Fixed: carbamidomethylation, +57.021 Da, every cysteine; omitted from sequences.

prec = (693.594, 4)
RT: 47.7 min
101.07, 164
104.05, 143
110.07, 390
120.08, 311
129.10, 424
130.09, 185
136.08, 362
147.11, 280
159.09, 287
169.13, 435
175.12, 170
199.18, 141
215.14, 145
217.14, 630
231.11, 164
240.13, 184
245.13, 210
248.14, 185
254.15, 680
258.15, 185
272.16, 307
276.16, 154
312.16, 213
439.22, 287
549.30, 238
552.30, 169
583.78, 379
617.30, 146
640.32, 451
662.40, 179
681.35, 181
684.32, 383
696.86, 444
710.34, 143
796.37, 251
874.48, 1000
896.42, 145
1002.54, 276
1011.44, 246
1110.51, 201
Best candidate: MLEKDPDLSHLLPVDGNTDELYEK [0.90]
Theoretical neutral mass: 2770.3371 Da; Share of listed intensity explained: 48%; Bonds covered: 11 of 23; Measured neutral mass: 2770.347 Da; Order not shown by the fragments: M1-L2, E3-D5, P6-H10, P13-T18
Peak annotations:
a2: 217.14
b11++: 640.32
b12++: 696.86
y1-H2O: 129.10
immonium H: 110.07
b10++: 583.78
immonium Y: 136.08
y3: 439.22
y1: 147.11
y6: 796.37
int(PVD): 312.16
b2: 245.13
y2-H2O: 258.15
y1-NH3: 130.09
y5: 681.35
y4: 552.30
y2: 276.16
b5: 617.30
immonium M: 104.05

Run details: Sample organism: Macrostomum lignano. Conditions of this sample: strain: DV1; material: tail tissue; extract: deglycosylated. enzyme=trypsin. Fragmentation was carried out by HCD, with Q Exactive as the instrument.